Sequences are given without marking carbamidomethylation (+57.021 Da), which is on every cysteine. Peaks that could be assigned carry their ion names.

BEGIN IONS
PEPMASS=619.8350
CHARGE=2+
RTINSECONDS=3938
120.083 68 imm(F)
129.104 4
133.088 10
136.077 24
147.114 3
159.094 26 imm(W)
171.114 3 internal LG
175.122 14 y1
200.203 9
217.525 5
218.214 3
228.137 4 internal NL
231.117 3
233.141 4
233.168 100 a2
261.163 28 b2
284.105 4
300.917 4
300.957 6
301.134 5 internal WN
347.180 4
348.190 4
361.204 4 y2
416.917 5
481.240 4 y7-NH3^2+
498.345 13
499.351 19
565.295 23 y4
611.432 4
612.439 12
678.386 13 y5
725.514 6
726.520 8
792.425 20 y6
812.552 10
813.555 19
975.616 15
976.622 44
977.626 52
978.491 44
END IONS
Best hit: FIWNLGFWR, probability 0.99
Molecular formula: C64H83N15O11 | Mass error: +12.7 ppm | Matched intensity: 48% | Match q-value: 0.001 | Stretches of unproven order: F1-I2, G6-F7

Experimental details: Sample conditions: material: bacterial cells; medium: meat simulation medium; time: exponential growth phase. Enzyme: trypsin. The instrument in this experiment was Q Exactive HF-X; ions were fragmented by HCD.